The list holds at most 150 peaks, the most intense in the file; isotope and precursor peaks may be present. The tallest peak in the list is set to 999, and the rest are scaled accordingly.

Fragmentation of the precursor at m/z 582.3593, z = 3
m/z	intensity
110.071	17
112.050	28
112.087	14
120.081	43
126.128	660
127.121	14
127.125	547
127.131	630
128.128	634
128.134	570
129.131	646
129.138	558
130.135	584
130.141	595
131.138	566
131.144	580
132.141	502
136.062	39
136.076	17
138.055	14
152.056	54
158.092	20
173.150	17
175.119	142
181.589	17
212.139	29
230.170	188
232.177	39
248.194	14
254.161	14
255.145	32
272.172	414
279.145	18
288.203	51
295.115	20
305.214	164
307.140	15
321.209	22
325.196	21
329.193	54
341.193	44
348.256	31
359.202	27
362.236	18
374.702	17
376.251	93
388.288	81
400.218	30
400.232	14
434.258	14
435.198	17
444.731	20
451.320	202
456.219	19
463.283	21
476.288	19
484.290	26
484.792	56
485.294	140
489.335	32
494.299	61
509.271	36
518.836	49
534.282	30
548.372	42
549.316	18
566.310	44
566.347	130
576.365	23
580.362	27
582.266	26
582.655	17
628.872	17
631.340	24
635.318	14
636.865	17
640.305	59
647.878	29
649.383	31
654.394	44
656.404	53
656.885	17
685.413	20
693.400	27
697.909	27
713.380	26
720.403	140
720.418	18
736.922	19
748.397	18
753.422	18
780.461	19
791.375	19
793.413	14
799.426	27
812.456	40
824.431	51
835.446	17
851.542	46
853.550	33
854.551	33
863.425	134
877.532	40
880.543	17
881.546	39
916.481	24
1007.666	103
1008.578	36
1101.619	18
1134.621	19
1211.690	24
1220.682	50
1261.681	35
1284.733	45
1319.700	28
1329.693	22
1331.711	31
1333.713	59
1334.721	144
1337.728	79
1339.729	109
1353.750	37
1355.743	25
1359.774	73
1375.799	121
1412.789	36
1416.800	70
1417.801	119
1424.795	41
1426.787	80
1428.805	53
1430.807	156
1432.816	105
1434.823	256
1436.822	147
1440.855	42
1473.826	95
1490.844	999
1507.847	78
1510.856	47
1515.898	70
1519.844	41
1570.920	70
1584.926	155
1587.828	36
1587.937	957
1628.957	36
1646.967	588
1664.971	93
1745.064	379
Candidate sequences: {"[TMTpro]-ALK[TMTpro]DEEK[TMTpro]": "90%"}
Mods: a TMTpro tag on the N-terminus, a TMTpro tag on K3 and a TMTpro tag on K7
Error: +0.5 ppm
Share of listed intensity explained: 48%
Bonds covered: 6 of 6
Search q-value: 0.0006
Precursor neutral mass: 1744.056 Da
Residues the ladder does not order: none
Fragment ions: 126.128 reporter ion, 127.121 reporter ion, 127.125 reporter ion, 127.131 reporter ion, 128.128 reporter ion, 128.134 reporter ion, 129.131 reporter ion, 129.138 reporter ion, 130.135 reporter ion, 130.141 reporter ion, 131.138 reporter ion, 131.144 reporter ion, 132.141 reporter ion, 305.214 whole tag, 348.256 a(1), 376.251 b(1), 451.320 y(1), 489.335 b(2), 518.836 b(4)^2, 580.362 y(2), 628.872 y(5)^2, 647.878 b(6)^2, 685.413 y(6)^2, 824.431 y(4), 1745.064 p

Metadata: The sample originates from Mus musculus. The sample: material: chondrocytes; extract: phosphopeptide enriched (Fe-NTA); fraction: 06. The digesting enzyme was trypsin. Data acquired on Orbitrap Fusion Lumos.